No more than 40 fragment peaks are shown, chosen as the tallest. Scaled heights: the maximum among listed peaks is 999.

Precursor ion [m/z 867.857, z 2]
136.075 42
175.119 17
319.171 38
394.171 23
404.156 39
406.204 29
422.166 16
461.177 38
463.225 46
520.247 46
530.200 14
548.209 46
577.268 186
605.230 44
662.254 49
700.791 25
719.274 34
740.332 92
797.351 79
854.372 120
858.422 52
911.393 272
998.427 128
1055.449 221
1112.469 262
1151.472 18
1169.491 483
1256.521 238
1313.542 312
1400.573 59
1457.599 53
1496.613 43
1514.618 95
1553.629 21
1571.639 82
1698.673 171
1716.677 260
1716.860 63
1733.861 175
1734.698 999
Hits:
1. GSGGYSGGGGSGGGYGGGSGSR | toss-up
2. GSGGSYGGGGSGGGYGGGSGSR | long shot
These differ by one swap of neighbours.
Measured neutral mass: 1733.699 Da
Interpreted peaks (first sequence): y1 at 175.119 | y3 at 319.171 | y4 at 406.204 | y5 at 463.225 | y6 at 520.247 | y7 at 577.268 | y8 at 740.332 | y9 at 797.351 | y10 at 854.372 | y11 at 911.393 | y12 at 998.427 | y13 at 1055.449 | y14 at 1112.469 | y15 at 1169.491 | y17 at 1313.542 | b5 at 422.166 | y15-H2O at 1151.472 | b5-H2O at 404.156 | b7-H2O at 548.209 | b8-H2O at 605.230 | b9-H2O at 662.254 | b10-H2O at 719.274 | a5 at 394.171 | prec at 1734.698 | immonium Y at 136.075

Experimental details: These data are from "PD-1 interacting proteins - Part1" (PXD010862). The sample is from Mus musculus. The sample: material: CD4+ effector T cells; extract: Strep-Tactin affinity purification of PD-1 complexes. The sample was digested using trypsin. What were the spectra measured on? Orbitrap Fusion Lumos. Fragment peaks have been charge-reduced to 1+ wherever their charge could be determined.